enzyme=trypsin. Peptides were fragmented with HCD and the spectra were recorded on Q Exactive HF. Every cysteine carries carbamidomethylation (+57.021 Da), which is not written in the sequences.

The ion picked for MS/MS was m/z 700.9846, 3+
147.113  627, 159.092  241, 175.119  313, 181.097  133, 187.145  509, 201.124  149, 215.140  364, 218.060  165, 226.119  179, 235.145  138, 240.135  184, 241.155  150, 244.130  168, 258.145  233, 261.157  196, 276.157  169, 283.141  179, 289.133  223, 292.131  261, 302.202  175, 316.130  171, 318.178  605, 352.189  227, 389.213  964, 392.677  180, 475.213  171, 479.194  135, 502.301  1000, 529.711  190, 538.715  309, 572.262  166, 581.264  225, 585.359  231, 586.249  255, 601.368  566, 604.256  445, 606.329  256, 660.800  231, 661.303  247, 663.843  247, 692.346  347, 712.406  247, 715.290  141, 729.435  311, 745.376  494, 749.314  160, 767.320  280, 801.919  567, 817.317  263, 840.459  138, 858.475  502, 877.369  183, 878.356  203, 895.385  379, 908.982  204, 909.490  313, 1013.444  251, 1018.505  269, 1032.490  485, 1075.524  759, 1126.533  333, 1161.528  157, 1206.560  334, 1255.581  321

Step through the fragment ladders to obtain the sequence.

The precursor's neutral mass is 2099.932 Da, given m/z 700.9846 and charge 3+.

y fragments, read from the C-terminus, starting with one water and one proton (19.018):
y1 147.113: +128.095 = K
y2 261.157: +114.044 = N
y3 318.178: +57.021 = G
y4 389.213: +71.035 = A
y5 502.301: +113.088 = L/I
y6 601.368: +99.067 = V
y7 729.435: +128.067 = Q
y8 858.475: +129.040 = E
y9 1018.505: +160.030 = C(+57.02)
y10 1075.524: +57.019 = G
y11 1206.560: +131.036 = M
From the last y ion to the intact peptide (MH+): 894.38 = unidentified residues

b ladder (N-terminus first), start = proton (1.007):
b2 289.133: +288.126 = a mass that would fit C(+57.02) + K
b3 475.213: +186.080 = W
b4 604.256: +129.043 = E
b5 767.320: +163.064 = Y
b6 895.385: +128.065 = Q

Result: [288.126]WEYQMGCEQVLAGNK, incomplete where a mass is shown. Any L could be I.

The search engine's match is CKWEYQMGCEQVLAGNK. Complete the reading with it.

- C[Carbamidomethyl]K: calculated 288.126, observed 288.126
Whole peptide: calculated 2099.923 Da, measured 2099.932.

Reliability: secure
Annotated peaks: y1 (147.113); immonium W (159.092); internal GC (218.060); y2-NH3 (244.130); y2 (261.157); b2 (289.133); internal YQ (292.131); internal WE (316.130); y3 (318.178); y4 (389.213); b3 (475.213); internal WEY (479.194); y5 (502.301); b4-H2O (586.249); y6 (601.368); b4 (604.256); y7-NH3 (712.406); y7 (729.435); b5-H2O (749.314); b5 (767.320); y8-H2O (840.459); y8 (858.475); b6-H2O (877.369); b6-NH3 (878.356); b6 (895.385); y9 (1018.505); y10 (1075.524); y11 (1206.560)